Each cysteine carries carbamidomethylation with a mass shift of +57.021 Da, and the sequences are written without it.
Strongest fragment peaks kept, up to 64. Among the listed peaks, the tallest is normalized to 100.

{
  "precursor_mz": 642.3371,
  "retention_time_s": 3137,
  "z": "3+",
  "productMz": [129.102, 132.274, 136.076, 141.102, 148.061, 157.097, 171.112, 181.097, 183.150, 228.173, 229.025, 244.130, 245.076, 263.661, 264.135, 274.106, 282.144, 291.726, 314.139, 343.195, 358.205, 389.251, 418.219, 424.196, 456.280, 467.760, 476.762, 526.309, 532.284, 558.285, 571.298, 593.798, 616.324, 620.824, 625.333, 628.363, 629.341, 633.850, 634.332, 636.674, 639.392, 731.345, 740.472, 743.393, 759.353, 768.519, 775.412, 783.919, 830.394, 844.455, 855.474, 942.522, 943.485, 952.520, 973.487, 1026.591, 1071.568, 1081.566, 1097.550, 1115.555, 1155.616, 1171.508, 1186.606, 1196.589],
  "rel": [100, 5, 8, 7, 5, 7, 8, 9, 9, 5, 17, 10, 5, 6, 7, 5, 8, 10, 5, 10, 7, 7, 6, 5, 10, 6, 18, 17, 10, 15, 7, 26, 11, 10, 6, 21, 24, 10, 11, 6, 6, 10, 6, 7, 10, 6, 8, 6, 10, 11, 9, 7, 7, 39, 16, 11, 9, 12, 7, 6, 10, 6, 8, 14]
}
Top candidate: KVTATDLDEPDTLHTRL (near certain)
Mods: none | Molecular formula: C82H137N23O30 | Theoretical neutral mass: 1923.9902 Da | Mass error: -0.4 ppm | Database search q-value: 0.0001 | Species: Homo sapiens | Measured neutral mass: 1923.989 Da
Explained peaks: {"952.52": "y8", "476.76": "y8++", "526.31": "y4", "973.49": "b9", "1196.59": "y10", "1081.57": "y9", "844.46": "b8", "616.32": "b6", "532.28": "y9-H2O++", "855.47": "y7", "389.25": "y3", "639.39": "y5", "636.67": "p-NH3+++", "263.66": "y4++", "467.76": "y8-H2O++", "228.17": "b2"}

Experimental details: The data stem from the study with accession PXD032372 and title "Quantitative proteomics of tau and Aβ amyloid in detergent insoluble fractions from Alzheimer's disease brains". The sample was sourced from Homo sapiens. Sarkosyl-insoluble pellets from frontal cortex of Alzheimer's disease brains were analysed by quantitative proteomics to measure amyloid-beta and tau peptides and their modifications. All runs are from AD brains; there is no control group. Conditions of this sample: material: frontal cortex; clinical group: Alzheimer's disease. The peptides result from digestion with Lys-N. Acquisition: HCD on Orbitrap Eclipse.